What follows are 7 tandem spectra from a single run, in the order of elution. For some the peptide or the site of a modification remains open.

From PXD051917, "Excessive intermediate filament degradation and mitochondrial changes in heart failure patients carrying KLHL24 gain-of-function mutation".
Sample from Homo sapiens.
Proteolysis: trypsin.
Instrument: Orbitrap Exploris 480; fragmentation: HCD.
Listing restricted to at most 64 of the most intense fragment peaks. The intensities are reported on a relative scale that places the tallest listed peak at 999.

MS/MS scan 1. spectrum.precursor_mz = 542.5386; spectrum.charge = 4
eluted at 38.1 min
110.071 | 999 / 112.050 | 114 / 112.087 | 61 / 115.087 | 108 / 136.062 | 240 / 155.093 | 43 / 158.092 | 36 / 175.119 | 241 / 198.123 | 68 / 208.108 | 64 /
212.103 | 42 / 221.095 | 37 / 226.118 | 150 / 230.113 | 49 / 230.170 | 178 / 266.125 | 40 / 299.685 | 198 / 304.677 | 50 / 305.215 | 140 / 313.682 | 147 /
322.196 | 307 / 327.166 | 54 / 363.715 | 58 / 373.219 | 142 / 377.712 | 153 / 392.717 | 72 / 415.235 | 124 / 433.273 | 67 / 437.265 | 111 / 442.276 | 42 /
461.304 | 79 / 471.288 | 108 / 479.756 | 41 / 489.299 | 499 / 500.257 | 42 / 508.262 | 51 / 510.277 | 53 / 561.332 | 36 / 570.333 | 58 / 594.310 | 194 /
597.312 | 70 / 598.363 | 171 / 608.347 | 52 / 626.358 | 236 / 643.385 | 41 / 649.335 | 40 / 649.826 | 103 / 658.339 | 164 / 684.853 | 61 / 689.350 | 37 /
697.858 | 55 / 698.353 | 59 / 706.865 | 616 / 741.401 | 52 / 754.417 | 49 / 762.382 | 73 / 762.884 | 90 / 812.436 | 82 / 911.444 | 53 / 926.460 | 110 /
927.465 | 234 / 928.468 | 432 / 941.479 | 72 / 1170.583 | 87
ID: AGPPGAHRSPATSAGPELAGLPR
Estimated confidence: 0.50
Precursor neutral mass: 2166.125 Da
Fragment matches: Imm-H = 110.071, b16++ = 706.865, b10 = 928.468, y1 = 175.119, b13++ = 594.310, b15++ = 658.339, b3 = 226.118, b15-NH3++ = 649.826, b17-H2O++ M+1 = 762.884, b13-NH3 = 1170.583, b17-H2O++ = 762.382, a3 = 198.123, b3-H2O = 208.108, Imm-R-NH3 = 112.087, b16-NH3++ = 698.353, b16-H2O++ = 697.858, b10-NH3 = 911.444, y4 = 442.276, b11++ = 500.257, b15-H2O++ = 649.335, int. GAH = 266.125, y1-NH3 = 158.092

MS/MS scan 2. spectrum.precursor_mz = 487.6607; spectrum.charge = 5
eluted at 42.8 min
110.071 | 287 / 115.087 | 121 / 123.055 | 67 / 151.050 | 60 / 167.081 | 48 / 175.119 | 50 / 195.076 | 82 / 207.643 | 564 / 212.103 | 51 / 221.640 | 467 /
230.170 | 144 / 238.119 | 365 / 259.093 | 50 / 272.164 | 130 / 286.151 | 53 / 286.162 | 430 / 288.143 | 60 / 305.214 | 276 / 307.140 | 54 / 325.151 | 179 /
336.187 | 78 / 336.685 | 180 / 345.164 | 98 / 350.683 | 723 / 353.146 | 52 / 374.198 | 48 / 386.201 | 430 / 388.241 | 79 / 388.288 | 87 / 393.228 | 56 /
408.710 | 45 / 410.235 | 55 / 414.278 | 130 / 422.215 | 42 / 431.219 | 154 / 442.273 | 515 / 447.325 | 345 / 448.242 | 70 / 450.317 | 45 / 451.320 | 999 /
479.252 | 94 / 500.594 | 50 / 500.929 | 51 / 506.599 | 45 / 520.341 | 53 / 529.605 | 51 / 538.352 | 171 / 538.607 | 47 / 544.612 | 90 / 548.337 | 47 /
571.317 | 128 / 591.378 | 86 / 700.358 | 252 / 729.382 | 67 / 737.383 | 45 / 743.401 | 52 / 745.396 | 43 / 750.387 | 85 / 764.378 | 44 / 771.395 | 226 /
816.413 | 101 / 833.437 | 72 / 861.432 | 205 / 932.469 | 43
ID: [TMTpro]-HEEAPGHRPTTNPN[Ammonia-loss]ASK[TMTpro]
Estimated confidence: 0.65
Also possible: [TMTpro]-HEEAPGHRPTTN[Ammonia-loss]PNASK[TMTpro], probability 0.05
Positional isomers that this scan does not fully resolve.
Precursor neutral mass: 2433.267 Da
Fragment matches (top candidate): y1 = 451.320, b3++ = 350.683, b1 = 442.273, b1++ = 221.640, b4++ = 386.201, b2++ = 286.162, Imm-H = 110.071, intact tag = 305.214, b3 = 700.358, b4 = 771.395, y2 = 538.352, a1 = 414.278, b2 = 571.317, b12++ = 816.413, b12+++ = 544.612, y3-H2O = 591.378, b11-H2O++ = 750.387, int. PN[Ammonia-loss] = 195.076, int. PGHR = 448.242, y5-H2O++ = 393.228, y2-H2O = 520.341, a4 = 743.401, int. PN[Ammonia-loss]AS = 353.146, int. NP = 212.103, int. EE = 259.093, int. PN[Ammonia-loss]-CO = 167.081, b11+++ = 506.599

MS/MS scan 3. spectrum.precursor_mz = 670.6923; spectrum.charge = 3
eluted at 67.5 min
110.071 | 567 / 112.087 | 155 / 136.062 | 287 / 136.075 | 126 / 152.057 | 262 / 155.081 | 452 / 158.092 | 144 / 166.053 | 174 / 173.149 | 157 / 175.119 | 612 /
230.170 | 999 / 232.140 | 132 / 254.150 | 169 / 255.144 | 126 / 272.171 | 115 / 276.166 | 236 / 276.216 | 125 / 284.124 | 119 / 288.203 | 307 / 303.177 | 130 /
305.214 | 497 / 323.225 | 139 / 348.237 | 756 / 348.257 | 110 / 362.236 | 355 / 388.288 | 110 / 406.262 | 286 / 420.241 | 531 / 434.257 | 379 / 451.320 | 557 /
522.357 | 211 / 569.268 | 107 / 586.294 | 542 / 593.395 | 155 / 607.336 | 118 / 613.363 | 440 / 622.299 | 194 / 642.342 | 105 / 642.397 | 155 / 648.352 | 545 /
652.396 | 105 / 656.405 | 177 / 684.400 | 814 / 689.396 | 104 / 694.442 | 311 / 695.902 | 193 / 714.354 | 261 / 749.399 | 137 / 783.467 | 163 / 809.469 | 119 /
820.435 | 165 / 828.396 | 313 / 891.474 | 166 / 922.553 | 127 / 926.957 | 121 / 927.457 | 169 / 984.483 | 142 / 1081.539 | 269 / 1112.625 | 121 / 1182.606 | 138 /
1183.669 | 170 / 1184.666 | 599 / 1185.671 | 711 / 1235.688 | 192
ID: [TMTpro]-GPPGAVGSPGVNGAPGEAGR isolated at M+2
Estimated confidence: 0.99
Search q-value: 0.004 | Protein's organism: Homo sapiens | Precursor neutral mass: 2009.055 Da (M+2 peak)
Fragment matches: b5 = 684.400, y1 = 175.119, y6 = 586.294, intact tag = 305.214, b4 = 613.363, b1 = 362.236, y9 = 828.396, y12 = 1081.539, y8 = 714.354, a5 = 656.405, int. PGV = 254.150, y10 = 927.457, b6 = 783.467, Imm-R-NH3 = 112.087, y1-NH3 = 158.092, y11 = 984.483, y2 = 232.140, y3 = 303.177, int. PGE = 284.124, y6-NH3 = 569.268

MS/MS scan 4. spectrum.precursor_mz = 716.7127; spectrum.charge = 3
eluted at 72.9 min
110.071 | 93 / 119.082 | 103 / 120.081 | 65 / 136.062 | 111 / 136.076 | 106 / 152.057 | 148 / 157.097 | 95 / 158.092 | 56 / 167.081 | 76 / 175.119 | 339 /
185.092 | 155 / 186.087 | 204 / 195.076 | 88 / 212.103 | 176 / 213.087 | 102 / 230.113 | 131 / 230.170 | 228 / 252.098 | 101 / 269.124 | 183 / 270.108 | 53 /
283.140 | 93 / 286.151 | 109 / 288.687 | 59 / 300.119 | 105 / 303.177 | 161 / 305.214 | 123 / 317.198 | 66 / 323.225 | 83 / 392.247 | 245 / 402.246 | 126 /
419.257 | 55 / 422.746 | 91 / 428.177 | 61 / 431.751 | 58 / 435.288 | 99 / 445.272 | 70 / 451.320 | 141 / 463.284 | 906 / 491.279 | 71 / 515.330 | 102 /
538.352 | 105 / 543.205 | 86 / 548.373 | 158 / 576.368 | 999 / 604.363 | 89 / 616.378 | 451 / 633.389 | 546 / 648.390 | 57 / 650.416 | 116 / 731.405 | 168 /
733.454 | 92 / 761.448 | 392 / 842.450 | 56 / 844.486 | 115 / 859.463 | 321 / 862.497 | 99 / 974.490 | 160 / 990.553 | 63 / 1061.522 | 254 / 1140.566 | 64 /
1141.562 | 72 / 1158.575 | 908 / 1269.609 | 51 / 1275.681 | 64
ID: [TMTpro]-SALGQTQPSDQDTLVQR
Estimated confidence: 0.99
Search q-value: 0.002 | Protein's organism: Homo sapiens | Precursor neutral mass: 2147.116 Da | Specificity: one end was not made by the enzyme
Fragment matches: b3 = 576.368, y10 = 1158.575, b2 = 463.284, b4 = 633.389, y5 = 616.378, b5 = 761.448, y1 = 175.119, y7 = 859.463, y9 = 1061.522, b1 = 392.247, int. GQ = 186.087, int. QT-H2O = 212.103, y6 = 731.405, y2 = 303.177, y8 = 974.490, a3 = 548.373, int. PS = 185.092, int. QT = 230.113, y3 = 402.246, intact tag = 305.214, b6-H2O = 844.486, y2-NH3 = 286.151, int. PSD = 300.119, y4 = 515.330, a2 = 435.288, b6 = 862.497, int. PS-CO = 157.097, a5 = 733.454, int. PSDQD = 543.205, int. PS-H2O = 167.081, y10-H2O M+1 = 1141.562, b2-H2O = 445.272, y10-H2O = 1140.566, b7 = 990.553, int. QPSD = 428.177, y1-NH3 = 158.092, y11-NH3 = 1269.609

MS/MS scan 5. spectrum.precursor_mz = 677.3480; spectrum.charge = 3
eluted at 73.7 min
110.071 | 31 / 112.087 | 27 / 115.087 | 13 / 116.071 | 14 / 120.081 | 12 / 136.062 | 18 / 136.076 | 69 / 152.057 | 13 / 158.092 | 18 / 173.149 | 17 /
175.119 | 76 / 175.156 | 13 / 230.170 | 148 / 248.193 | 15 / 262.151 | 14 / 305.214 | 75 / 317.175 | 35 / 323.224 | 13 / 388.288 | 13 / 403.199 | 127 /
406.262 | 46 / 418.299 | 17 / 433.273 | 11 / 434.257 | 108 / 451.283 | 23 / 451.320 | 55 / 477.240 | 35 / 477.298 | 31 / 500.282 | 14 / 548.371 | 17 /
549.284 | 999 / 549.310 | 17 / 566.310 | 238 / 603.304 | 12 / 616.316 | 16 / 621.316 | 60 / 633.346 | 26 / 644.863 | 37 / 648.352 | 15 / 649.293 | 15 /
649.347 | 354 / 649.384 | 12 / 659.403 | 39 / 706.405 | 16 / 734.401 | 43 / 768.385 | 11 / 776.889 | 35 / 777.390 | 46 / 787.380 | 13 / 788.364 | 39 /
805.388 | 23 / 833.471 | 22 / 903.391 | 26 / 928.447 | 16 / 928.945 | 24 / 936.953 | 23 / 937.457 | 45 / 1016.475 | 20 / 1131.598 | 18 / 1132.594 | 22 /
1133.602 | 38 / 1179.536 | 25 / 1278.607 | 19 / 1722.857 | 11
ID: [TMTpro]-GDGSIVYLDGDRTNSR isolated at M+1
Estimated confidence: 0.99
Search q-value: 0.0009 | Protein's organism: Homo sapiens | Precursor neutral mass: 2029.022 Da (M+1 peak)
Fragment matches: y7++ = 403.199, y1 = 175.119, intact tag = 305.214, Imm-Y = 136.076, b4 = 621.316, b5 = 734.401, y7-NH3 = 788.364, y4 = 477.240, y5++ = 317.175, Imm-R-NH3 = 112.087, y8-NH3 = 903.391, y5 = 633.346, y10-NH3 = 1179.536, y7 = 805.388, b6 = 833.471, y9-NH3 = 1016.475, y11-NH3 = 1278.607, y1-NH3 = 158.092, a5 = 706.405, y5-NH3 = 616.316, y2 = 262.151, y7-H2O = 787.380, b4-H2O = 603.304, b12-NH3++ = 768.385

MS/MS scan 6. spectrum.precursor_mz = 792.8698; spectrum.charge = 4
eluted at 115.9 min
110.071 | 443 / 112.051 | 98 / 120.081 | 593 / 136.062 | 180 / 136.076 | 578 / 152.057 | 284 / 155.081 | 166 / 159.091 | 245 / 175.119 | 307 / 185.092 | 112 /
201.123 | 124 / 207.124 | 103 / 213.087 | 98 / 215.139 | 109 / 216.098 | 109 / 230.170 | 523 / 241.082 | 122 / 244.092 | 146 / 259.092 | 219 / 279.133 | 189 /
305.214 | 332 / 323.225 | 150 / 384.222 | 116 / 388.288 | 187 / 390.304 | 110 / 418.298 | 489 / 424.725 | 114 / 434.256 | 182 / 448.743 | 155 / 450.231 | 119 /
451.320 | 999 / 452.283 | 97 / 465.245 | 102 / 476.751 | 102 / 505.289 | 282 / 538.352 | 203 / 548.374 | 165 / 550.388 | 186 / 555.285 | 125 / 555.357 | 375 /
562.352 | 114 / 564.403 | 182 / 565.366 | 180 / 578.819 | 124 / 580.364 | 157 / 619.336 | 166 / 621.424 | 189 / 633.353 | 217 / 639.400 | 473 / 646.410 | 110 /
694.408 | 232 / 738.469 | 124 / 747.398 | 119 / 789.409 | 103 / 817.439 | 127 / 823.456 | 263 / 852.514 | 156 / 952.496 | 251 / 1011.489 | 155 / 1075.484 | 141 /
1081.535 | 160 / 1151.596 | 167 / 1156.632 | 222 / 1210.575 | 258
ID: [TMTpro]-EAQNTC[Carbamidomethyl]AMLTTFNEIDM[Oxidation]SNIQEMR isolated at M+1
Estimated confidence: 0.25
Also possible: [TMTpro]-EAQNTC[Carbamidomethyl]AMLTTFNEIDMSNIQEM[Oxidation]R isolated at M+1, probability 0.10
Positional isomers that this scan does not fully resolve.
Precursor neutral mass: 3167.450 Da (M+1 peak)
Fragment matches (top candidate): Imm-F = 120.081, intact tag = 305.214, y1 = 175.119, b2 = 505.289, b3 = 633.353, b1 = 434.256, y9-CH4SO = 1075.484, b4 = 747.398

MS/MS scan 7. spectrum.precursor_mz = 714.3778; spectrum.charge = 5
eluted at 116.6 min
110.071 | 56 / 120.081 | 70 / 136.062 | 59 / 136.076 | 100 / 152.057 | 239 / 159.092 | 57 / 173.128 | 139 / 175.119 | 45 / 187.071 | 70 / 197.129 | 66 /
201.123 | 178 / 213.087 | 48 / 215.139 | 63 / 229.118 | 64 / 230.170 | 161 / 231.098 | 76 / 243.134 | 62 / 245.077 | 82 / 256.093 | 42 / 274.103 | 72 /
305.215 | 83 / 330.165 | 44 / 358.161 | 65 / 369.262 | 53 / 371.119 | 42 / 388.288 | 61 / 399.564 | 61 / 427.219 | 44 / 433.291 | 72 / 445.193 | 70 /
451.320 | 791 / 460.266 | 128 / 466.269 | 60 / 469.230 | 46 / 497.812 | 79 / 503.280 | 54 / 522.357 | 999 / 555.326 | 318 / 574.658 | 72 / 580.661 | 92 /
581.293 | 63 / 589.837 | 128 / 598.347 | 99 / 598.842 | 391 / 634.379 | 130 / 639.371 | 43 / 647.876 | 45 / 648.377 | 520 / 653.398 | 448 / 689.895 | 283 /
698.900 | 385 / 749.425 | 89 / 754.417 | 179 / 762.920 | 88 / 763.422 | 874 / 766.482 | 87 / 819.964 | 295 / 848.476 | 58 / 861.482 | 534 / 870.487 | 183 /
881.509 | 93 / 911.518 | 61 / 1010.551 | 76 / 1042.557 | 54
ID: [TMTpro]-K[TMTpro]QEDSVTELTVEDSGESLEDLMAK[TMTpro] isolated at M+2
Estimated confidence: 0.99
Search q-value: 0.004 | Protein's organism: Homo sapiens | Precursor neutral mass: 3566.853 Da (M+2 peak)
Fragment matches: y2 = 522.357, b8++ = 763.422, y1 = 451.320, b10-H2O++ = 861.482, b6++ = 648.377, y3 = 653.398, b5++ = 598.842, b7++ = 698.900, b4++ = 555.326, b9++ = 819.964, b7-H2O++ = 689.895, b10++ = 870.487, b8-H2O++ = 754.417, int. VT = 201.123, int. VT-CO = 173.128, b5-H2O++ = 589.837, y5 = 881.509, y4 = 766.482, intact tag = 305.215, int. ED = 245.077, b3++ = 497.812, y6 = 1010.551, int. TE = 231.098, int. SGE = 274.103, b2++ = 433.291, int. TVED = 445.193, int. GE = 187.071, int. LT-H2O = 197.129, int. LED = 358.161, int. VE = 229.118, int. LT = 215.139, int. EL = 243.134, b1++ = 369.262, int. TE-H2O = 213.087, int. VTE = 330.165, b6-H2O++ = 639.371, int. SGE-H2O = 256.093